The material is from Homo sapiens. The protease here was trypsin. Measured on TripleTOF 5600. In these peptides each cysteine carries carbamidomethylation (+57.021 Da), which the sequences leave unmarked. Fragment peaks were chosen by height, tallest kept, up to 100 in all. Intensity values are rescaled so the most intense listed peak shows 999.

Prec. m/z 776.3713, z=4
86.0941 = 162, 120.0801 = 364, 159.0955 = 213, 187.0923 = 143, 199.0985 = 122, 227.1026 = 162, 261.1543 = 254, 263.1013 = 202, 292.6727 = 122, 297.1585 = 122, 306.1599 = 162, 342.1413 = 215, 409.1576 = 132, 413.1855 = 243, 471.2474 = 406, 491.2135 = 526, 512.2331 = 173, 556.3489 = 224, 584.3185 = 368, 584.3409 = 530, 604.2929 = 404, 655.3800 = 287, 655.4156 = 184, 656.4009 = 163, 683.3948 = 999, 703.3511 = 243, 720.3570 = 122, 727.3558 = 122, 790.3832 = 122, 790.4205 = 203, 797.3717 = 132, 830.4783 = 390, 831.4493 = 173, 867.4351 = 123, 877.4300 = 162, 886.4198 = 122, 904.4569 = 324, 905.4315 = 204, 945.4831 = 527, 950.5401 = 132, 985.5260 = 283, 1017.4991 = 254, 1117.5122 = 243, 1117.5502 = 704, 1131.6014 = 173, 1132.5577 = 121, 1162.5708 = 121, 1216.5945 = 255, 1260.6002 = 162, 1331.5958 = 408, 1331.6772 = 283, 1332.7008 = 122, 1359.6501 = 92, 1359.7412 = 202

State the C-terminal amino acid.
It is lysine (K).

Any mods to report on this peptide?
No, none.

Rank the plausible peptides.
RQWIVFDGDVDPEWVENLNSVLDDNK
Confidence: high
Runners-up: nothing close

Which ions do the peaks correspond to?
immonium L/I at 86.0941; immonium F at 120.0801; internal PE at 227.1026; y_2 at 261.1543; internal FD at 263.1013; b_4++ at 292.6727; b_3 at 471.2474; y_4 at 491.2135; b_4 at 584.3409; y_5 at 604.2929; b_5 at 683.3948; y_6 at 703.3511; y_7 at 790.3832; b_6 at 830.4783; y_15-H2O++ at 877.4300; y_15++ at 886.4198; b_7 at 945.4831; y_9 at 1017.4991; b_9 at 1117.5502; b_10 at 1216.5945; y_11 at 1260.6002; y_12 at 1359.6501